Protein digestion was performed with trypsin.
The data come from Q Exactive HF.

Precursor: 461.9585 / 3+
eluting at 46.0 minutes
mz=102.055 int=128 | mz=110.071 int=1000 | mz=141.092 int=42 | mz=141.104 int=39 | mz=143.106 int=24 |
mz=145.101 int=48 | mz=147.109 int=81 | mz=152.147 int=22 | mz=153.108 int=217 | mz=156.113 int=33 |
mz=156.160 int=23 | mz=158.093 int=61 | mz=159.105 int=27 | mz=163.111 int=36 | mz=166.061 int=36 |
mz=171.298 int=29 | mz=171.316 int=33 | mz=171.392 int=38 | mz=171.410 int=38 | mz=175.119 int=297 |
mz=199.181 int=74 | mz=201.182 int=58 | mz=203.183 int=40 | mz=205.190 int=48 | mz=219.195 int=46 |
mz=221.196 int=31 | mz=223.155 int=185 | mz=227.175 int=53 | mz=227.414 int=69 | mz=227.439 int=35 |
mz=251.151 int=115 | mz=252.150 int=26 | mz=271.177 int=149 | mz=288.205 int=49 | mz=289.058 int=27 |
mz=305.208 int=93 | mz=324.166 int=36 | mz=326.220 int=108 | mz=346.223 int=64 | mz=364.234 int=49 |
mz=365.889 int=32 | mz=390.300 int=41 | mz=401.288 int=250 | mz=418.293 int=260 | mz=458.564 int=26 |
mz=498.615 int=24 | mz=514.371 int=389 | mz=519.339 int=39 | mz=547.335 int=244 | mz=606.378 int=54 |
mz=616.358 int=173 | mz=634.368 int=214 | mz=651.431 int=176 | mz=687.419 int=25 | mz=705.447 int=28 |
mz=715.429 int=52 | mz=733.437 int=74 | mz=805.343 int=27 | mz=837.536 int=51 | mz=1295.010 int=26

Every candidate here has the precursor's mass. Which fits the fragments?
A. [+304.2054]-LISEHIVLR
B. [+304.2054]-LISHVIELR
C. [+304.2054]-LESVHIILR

Selected: C, [+304.2054]-LESVHIILR.

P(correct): 99%
Fragment assignments: 102.055: Imm-E | 110.071: Imm-H | 158.093: y1-NH3 | 175.119: y1 | 199.181: int. II-CO | 223.155: int. HI-CO | 227.175: int. II | 251.151: int. HI | 271.177: y2-NH3 | 288.205: y2 | 324.166: int. SVH | 326.220: y5 2+ | 364.234: int. HII | 390.300: a1 | 401.288: y3 | 418.293: b1 | 514.371: y4 | 519.339: a2 | 547.335: b2 | 606.378: a3 | 616.358: b3-H2O | 634.368: b3 | 651.431: y5 | 705.447: a4 | 715.429: b4-H2O | 733.437: b4 | 837.536: y7